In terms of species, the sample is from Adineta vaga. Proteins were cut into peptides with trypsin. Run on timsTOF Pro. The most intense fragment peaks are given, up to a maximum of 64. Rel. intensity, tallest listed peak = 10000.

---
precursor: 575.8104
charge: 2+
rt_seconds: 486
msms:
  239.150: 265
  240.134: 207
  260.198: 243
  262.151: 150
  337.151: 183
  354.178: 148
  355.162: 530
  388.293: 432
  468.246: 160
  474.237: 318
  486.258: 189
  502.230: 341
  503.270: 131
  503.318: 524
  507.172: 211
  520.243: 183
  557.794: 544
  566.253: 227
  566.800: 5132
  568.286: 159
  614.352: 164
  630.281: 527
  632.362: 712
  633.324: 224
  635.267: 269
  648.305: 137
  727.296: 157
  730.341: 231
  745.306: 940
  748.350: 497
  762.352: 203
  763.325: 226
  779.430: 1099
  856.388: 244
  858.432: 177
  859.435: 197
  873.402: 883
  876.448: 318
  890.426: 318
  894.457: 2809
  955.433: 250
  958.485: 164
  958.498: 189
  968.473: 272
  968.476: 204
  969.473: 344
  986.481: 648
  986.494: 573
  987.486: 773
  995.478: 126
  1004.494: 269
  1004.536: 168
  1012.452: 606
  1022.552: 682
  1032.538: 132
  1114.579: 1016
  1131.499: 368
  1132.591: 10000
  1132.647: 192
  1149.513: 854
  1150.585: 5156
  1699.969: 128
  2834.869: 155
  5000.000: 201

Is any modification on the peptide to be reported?
No, there is none to report.

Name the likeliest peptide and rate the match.
QKDFEDKLK 99%

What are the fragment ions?
566.80: p-H2O++, 894.46: y7, 779.43: y6, 873.40: b7-H2O, 987.49: b8-NH3, 632.36: y5, 1022.55: y8, 986.49: b8-H2O, 355.16: b3-NH3, 503.32: y4, 388.29: y3, 502.23: b4-NH3, 876.45: y7-H2O, 239.15: b2-H2O, 260.20: y2, 763.33: b6, 507.17: int. DFED, 240.13: b2-NH3, 486.26: int. EDKL, 520.24: int. KDFE, 1004.54: y8-H2O, 614.35: y5-H2O, 354.18: b3-H2O, 648.31: b5, 503.27: y8-NH3++

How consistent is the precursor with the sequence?
Error in ppm: +2.8 (calculated m/z 575.8088).

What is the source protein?
PHD-type domain-containing protein (JYZ213_LOCUS12147, A0A814BTH9, Adineta steineri), residues 39 to 47 (not unique: other genes encoding it, 5).

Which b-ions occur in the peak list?
b5 and b6.